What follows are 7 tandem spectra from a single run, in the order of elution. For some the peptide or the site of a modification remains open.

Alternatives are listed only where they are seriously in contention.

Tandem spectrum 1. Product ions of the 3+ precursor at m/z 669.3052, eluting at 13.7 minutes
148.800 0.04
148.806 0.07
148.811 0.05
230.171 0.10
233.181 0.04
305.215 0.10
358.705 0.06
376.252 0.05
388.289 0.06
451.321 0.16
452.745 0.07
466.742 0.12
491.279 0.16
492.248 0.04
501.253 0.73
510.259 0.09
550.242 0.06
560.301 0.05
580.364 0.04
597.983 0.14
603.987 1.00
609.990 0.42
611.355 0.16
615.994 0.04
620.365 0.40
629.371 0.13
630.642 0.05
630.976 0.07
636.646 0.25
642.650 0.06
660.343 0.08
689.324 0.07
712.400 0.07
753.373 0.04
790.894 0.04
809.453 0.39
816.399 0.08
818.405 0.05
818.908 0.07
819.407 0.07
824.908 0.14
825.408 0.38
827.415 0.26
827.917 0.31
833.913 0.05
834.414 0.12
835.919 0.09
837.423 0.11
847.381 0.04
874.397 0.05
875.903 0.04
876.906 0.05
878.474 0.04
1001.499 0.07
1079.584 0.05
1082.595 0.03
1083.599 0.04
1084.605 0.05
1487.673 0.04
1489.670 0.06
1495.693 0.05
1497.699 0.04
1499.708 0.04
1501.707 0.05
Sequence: (+304.21)-ADS(+79.97)RSES(+79.97)PTC(+57.02)K(+304.21) - 0.98
Modified residues: a TMTpro tag on the N-terminus, phosphorylation on S3, phosphorylation on S7, carbamidomethylation on C10 and a TMTpro tag on K11; Elemental formula: C63[13C]14H132N18[15N]4O33P2S; Error: +3.2 ppm; Cleavages seen: 6 of 10; Protein's organism: Mus musculus
Annotation: 451.321: y1, 611.355: y2, 712.400: y3, 809.453: y4, 376.252: b1, 491.279: b2, 878.474: y5-H3PO4, 560.301: b3-H3PO4, 358.705: b4-H3PO4 2+, 466.742: b6-H3PO4 2+, 550.242: b7-H3PO4 2+, 636.646: precursor-H3PO4 3+, 305.215: tag ion

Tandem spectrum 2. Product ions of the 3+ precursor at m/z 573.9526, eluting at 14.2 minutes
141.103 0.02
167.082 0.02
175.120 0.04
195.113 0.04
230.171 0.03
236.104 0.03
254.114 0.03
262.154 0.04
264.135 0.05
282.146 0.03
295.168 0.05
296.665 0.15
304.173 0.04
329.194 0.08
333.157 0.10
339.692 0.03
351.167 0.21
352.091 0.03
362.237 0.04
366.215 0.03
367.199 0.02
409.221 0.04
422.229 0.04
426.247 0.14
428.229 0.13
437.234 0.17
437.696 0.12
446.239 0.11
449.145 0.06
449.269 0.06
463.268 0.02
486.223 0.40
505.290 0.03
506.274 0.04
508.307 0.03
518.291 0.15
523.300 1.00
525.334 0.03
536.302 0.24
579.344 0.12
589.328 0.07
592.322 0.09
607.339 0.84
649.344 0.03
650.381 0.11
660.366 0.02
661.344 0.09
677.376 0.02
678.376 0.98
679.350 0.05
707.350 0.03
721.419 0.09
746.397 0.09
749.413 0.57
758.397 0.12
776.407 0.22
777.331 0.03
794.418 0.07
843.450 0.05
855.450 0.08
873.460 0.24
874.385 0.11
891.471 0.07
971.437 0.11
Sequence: (+304.21)-GSSAAAPPSS(+79.97)PPPGR - 0.98
Modified residues: a TMTpro tag on the N-terminus and phosphorylation on S10; Elemental formula: C64[13C]7H116N19[15N]2O26P; Error: +2.7 ppm; Cleavages seen: 12 of 14; Protein's organism: Mus musculus
Annotation: 175.120: y1, 329.194: y3, 426.247: y4, 523.300: y5, 262.154: y5 2+, 777.331: y7, 874.385: y8, 437.696: y8 2+, 971.437: y9, 486.223: y9 2+, 362.237: b1, 449.269: b2, 536.302: b3, 607.339: b4, 678.376: b5, 749.413: b6, 409.221: y4-NH3, 506.274: y5-NH3, 592.322: y6-H3PO4, 296.665: y6-H3PO4 2+, 679.350: y7-H3PO4, 776.407: y8-H3PO4, 873.460: y9-H3PO4, 437.234: y9-H3PO4 2+, 518.291: b3-H2O, 589.328: b4-H2O, 660.366: b5-H2O, 508.307: a3, 579.344: a4, 650.381: a5, 721.419: a6, 195.113: PP internal, 264.135: PPS-H2O internal, 282.146: PPS internal, 352.091: PSS(+79.97) internal, 449.145: PPSS(+79.97) internal

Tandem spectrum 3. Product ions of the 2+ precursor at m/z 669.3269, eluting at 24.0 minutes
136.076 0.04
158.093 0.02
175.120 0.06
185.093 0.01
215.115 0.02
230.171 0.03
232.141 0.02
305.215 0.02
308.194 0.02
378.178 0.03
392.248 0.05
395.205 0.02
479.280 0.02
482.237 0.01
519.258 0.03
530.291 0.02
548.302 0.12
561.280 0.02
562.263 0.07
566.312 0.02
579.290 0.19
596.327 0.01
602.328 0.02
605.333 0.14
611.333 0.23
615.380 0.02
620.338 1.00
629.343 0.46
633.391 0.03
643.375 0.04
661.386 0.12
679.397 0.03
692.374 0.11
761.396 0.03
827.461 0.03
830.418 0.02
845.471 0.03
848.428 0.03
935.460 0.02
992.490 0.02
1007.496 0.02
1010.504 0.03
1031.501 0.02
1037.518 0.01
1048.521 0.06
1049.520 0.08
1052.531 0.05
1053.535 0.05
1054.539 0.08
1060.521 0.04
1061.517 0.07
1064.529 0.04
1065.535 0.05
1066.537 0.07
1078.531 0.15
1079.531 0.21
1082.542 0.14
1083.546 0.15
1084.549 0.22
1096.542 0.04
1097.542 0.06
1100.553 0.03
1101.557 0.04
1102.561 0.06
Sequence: (+304.21)-SSS(+79.97)LPSYGR - 0.98
Modified residues: a TMTpro tag on the N-terminus and phosphorylation on S3; Elemental formula: C48[13C]7H90N13[15N]2O21P; Error: +3.3 ppm; Cleavages seen: 8 of 8; Protein's organism: Mus musculus
Annotation: 175.120: y1, 232.141: y2, 395.205: y3, 482.237: y4, 579.290: y5, 692.374: y6, 392.248: b1, 479.280: b2, 158.093: y1-NH3, 215.115: y2-NH3, 378.178: y3-NH3, 561.280: y5-H2O, 562.263: y5-NH3, 761.396: y7-H3PO4, 848.428: y8-H3PO4, 548.302: b3-H3PO4, 661.386: b4-H3PO4, 845.471: b6-H3PO4, 620.338: precursor-H3PO4 2+, 185.093: PS internal, 136.076: immonium Y, 305.215: tag ion

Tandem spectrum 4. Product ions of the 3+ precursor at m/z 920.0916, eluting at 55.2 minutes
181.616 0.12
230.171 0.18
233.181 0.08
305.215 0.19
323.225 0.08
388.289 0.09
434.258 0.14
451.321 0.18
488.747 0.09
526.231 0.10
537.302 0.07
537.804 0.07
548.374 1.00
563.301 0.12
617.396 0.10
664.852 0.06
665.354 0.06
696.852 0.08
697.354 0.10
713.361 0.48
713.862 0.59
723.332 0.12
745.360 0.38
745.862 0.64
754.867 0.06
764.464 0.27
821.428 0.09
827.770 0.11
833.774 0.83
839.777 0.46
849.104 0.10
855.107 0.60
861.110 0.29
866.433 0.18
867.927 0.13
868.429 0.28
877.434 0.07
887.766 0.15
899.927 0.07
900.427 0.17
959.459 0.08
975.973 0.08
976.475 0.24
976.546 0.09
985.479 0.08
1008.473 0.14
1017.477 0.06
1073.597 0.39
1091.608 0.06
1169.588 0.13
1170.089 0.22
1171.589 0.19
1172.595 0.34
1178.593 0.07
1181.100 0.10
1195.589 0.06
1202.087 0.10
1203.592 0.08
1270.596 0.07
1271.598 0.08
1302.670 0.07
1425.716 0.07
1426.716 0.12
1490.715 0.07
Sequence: (+304.21)-EEC(+57.02)PRPM(+15.99)SIS(+79.97)PPDFS(+79.97)PK(+304.21) - 0.90; or (+304.21)-EEC(+57.02)PRPM(+15.99)S(+79.97)ISPPDFS(+79.97)PK(+304.21) - 0.05
The doubt is over which residue is modified.
Modified residues: a TMTpro tag on the N-terminus, carbamidomethylation on C3, oxidation on M7, phosphorylation on S10, phosphorylation on S15 and a TMTpro tag on K17; Elemental formula: C101[13C]14H184N24[15N]4O41P2S2; Error: +3.2 ppm; Cleavages seen: 6 of 16; Protein's organism: Mus musculus
Annotation for the leading candidate: 451.321: y1, 548.374: y2, 434.258: b1, 563.301: b2, 723.332: b3, 488.747: b5 2+, 617.396: y3-H3PO4, 764.464: y4-H3PO4, 976.546: y6-H3PO4, 1073.597: y7-H3PO4, 537.302: y7-H3PO4 2+, 959.459: b5-NH3, 745.360: b10-H3PO4 2+, 899.927: b13-H3PO4 2+, 305.215: tag ion, 537.804: y7-H3PO4 2+ isotope, 745.862: b10-H3PO4 2+ isotope

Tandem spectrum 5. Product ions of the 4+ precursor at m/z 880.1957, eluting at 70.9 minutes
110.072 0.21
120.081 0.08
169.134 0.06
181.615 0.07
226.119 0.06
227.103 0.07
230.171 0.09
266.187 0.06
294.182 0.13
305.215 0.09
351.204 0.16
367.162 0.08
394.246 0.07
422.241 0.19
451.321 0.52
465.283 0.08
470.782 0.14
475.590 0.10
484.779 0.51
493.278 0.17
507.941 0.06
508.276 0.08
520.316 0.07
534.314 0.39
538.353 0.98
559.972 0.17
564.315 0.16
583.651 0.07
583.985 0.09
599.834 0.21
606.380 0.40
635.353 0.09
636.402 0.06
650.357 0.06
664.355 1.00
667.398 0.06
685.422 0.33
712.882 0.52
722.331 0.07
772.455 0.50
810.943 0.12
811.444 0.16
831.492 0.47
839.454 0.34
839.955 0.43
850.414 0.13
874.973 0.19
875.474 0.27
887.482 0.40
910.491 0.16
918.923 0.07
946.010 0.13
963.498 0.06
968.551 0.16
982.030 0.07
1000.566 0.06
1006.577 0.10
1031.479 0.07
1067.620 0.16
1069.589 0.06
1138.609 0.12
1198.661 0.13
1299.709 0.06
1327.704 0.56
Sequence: (+304.21)-TSLPQHVMEPPVGAAAAGTSGSS(+79.97)LDSFSK(+304.21) - 0.60; or (+304.21)-TSLPQHVMEPPVGAAAAGTS(+79.97)GSSLDSFSK(+304.21) - 0.20; or (+304.21)-TSLPQHVMEPPVGAAAAGTSGS(+79.97)SLDSFSK(+304.21) - 0.10; or (+304.21)-TSLPQHVMEPPVGAAAAGT(+79.97)SGSSLDSFSK(+304.21) - 0.10
The doubt is over which residue is modified.
Protein's organism: Mus musculus
Annotation for the leading candidate: 451.321: y1, 538.353: y2, 685.422: y3, 772.455: y4, 887.482: y5, 1000.566: y6, 606.380: b3, 831.492: b5, 968.551: b6, 484.779: b6 2+, 1067.620: b7, 534.314: b7 2+, 1198.661: b8, 599.834: b8 2+, 1327.704: b9, 664.355: b9 2+, 712.882: b10 2+, 810.943: b12 2+, 839.454: b13 2+, 874.973: b14 2+, 910.491: b15 2+, 946.010: b16 2+, 1069.589: y7-H3PO4, 1299.709: a9, 226.119: PQ internal, 227.103: EP internal, 294.182: PPV internal, 351.204: PPVG internal, 422.241: PPVGA internal, 493.278: PPVGAA internal, 722.331: PQHVME internal, 110.072: immonium H, 120.081: immonium F, 305.215: tag ion, 811.444: b12 2+ isotope, 839.955: b13 2+ isotope, 875.474: b14 2+ isotope

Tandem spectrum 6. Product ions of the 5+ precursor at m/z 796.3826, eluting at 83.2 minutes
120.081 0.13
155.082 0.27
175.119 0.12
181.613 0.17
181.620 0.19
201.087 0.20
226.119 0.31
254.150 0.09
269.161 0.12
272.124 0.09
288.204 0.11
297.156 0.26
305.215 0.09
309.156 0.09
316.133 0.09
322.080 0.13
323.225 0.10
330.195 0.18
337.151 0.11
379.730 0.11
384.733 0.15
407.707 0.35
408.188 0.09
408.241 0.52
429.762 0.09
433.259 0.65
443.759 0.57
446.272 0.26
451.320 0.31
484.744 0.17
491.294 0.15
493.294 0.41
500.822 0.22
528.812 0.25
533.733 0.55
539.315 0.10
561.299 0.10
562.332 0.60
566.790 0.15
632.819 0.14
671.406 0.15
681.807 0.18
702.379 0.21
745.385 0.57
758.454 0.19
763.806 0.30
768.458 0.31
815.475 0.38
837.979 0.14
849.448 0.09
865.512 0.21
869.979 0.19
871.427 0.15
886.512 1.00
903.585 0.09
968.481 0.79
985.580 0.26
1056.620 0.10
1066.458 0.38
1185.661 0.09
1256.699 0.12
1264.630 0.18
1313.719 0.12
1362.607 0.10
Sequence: (+304.21)-WAPVGAVAEAGPGAATFSEAAAAEEPGAAPGS(+79.97)PSDATVR - 0.90
Modified residues: a TMTpro tag on the N-terminus and phosphorylation on S32; Elemental formula: C164[13C]7H263N44[15N]2O61P; Error: -1.0 ppm; Cleavages seen: 16 of 38; Protein's organism: Mus musculus
Annotation: 175.119: y1, 446.272: y4, 561.299: y5, 745.385: y7, 1066.458: y10, 533.733: y10 2+, 1362.607: y14, 681.807: y14 2+, 491.294: b1, 562.332: b2, 758.454: b4, 815.475: b5, 886.512: b6, 985.580: b7, 1056.620: b8, 1185.661: b9, 1256.699: b10, 1313.719: b11, 407.707: y8-H3PO4 2+, 871.427: y9-H3PO4, 968.481: y10-H3PO4, 484.744: y10-H3PO4 2+, 1264.630: y14-H3PO4, 632.819: y14-H3PO4 2+, 155.082: GP internal, 201.087: AE internal, 226.119: AGP internal, 254.150: PVG internal, 272.124: AEA internal, 297.156: PGAA internal, 322.080: PGS(+79.97) internal, 120.081: immonium F, 305.215: tag ion

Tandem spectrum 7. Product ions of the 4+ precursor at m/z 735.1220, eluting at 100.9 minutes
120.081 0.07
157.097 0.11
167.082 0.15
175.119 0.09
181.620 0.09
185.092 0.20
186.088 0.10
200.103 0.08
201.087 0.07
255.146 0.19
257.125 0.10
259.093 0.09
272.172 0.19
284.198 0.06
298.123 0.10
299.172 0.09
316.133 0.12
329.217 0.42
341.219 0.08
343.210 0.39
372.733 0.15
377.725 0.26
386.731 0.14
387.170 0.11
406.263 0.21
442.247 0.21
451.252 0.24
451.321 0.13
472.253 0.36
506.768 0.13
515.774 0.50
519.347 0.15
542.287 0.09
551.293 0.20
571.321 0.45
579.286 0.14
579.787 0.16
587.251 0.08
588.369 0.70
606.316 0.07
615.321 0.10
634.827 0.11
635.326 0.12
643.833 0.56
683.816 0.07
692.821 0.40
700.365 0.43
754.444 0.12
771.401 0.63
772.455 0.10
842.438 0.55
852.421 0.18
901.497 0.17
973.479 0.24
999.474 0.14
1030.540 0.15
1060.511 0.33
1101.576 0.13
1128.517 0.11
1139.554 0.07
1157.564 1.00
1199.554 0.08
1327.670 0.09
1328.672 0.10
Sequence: (+304.21)-TLS(+79.97)PSEEAQGLLGLPSMAAEVEAPR - 0.99
Modified residues: a TMTpro tag on the N-terminus and phosphorylation on S3; Elemental formula: C117[13C]7H207N30[15N]2O45PS; Error: +2.1 ppm; Cleavages seen: 17 of 24; Protein's organism: Mus musculus
Annotation: 175.119: y1, 272.172: y2, 343.210: y3, 472.253: y4, 571.321: y5, 700.365: y6, 771.401: y7, 842.438: y8, 973.479: y9, 1060.511: y10, 1157.564: y11, 579.286: y11 2+, 1327.670: y13, 406.263: b1, 519.347: b2, 999.474: b6, 1128.517: b7, 1199.554: b8, 255.146: y2-NH3, 1139.554: y11-H2O, 588.369: b3-H3PO4, 772.455: b5-H3PO4, 852.421: b5-H2O, 901.497: b6-H3PO4, 1030.540: b7-H3PO4, 1101.576: b8-H3PO4, 157.097: PS-CO internal, 167.082: PS-H2O internal, 185.092: PS internal, 186.088: QG internal, 200.103: AQ internal, 201.087: EA internal, 257.125: AQG internal, 259.093: EE internal, 284.198: GLL internal, 298.123: PSM-H2O internal, 299.172: QGL internal, 316.133: PSM internal, 341.219: GLLG internal, 387.170: PSMA internal, 587.251: PSMAAE internal, 579.787: y11 2+ isotope, 1328.672: y13 isotope

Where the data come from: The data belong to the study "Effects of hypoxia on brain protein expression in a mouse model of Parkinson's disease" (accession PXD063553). The material is from Mus musculus. Substantia nigra lysed in urea/SDS EPPS buffer, reduced, alkylated, SP3 cleanup, Lys-C/trypsin digestion, TMTpro labelling and pooling; Fe-NTA phosphopeptide enrichment, flow-through for total proteome with basic reversed-phase fractionation; Orbitrap Fusion Lumos/Eclipse LC-MS/MS. Recorded for this sample: strain: C57BL/6J; material: substantia nigra; extract: phosphopeptide enrichment (Fe-NTA); method: TMTpro multiplex, Orbitrap LC-MS/MS; mixed conditions: alpha-synuclein monomer or preformed fibril injection, normoxia (21% oxygen) or hypoxia (11% oxygen). Digest: trypsin. Fragment ions were generated by HCD.